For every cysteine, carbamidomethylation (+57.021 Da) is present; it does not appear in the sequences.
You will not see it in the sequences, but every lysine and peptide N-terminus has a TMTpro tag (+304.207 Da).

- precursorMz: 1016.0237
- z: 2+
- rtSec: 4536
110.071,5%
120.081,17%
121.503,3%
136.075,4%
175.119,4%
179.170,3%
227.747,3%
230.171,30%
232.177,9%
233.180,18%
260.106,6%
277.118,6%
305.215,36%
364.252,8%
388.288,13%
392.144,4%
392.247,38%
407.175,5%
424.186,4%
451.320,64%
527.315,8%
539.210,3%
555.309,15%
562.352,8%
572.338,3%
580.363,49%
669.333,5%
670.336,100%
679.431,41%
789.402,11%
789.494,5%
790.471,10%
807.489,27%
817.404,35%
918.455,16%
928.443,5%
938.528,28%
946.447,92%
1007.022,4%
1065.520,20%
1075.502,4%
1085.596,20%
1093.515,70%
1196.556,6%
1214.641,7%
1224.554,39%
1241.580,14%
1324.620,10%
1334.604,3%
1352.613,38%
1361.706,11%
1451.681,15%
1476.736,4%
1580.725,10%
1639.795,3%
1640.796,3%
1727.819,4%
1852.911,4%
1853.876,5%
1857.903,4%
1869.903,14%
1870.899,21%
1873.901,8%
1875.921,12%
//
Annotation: 120.08: immonium F, 136.08: immonium Y, 260.11: int(MQ), 277.12: int(FE), 305.22: intact tag, 364.25: a1, 392.14: int(DFE), 392.25: b1, 407.18: int(FMQ), 424.19: int(FEF), 451.32: y1, 527.32: a2, 539.21: int(DFEF), 555.31: b2, 562.35: y2-H2O, 580.36: y2, 670.34: b3, 679.43: y3, 807.49: y4, 817.40: b4, 918.46: a5, 928.44: b5-H2O, 938.53: y5, 946.45: b5, 1007.02: p-H2O²⁺, 1065.52: a6, 1075.50: b6-H2O, 1085.60: y6, 1093.52: b6, 1196.56: a7, 1214.64: y7, 1224.55: b7, 1324.62: a8, 1334.60: b8-H2O, 1352.61: b8, 1361.71: y8, 1451.68: b9, 1476.74: y9, 1580.73: b10, 1639.80: y10, 1640.80: y10 iso1
Shortlist:
1. SYDFEFMQVEK: 0.99
Mods: only the fixed ones | Elemental formula: C81[13C]14H141N15[15N]4O27S | Theoretical neutral mass: 2030.0316 Da | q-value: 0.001 | Protein: Vacuolar protein sorting-associated protein 26A (VPS26A, O75436) | Protein's organism: Homo sapiens | Stretches of unproven order: none

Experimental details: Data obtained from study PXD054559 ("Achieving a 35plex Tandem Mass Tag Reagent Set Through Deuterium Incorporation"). Sampled organism(s): Homo sapiens. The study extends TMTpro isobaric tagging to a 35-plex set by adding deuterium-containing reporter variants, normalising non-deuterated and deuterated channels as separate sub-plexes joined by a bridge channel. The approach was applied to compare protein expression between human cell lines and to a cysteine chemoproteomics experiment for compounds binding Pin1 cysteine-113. The sample: material: cells. Digestion was done with trypsin. Peptide fragmentation: HCD.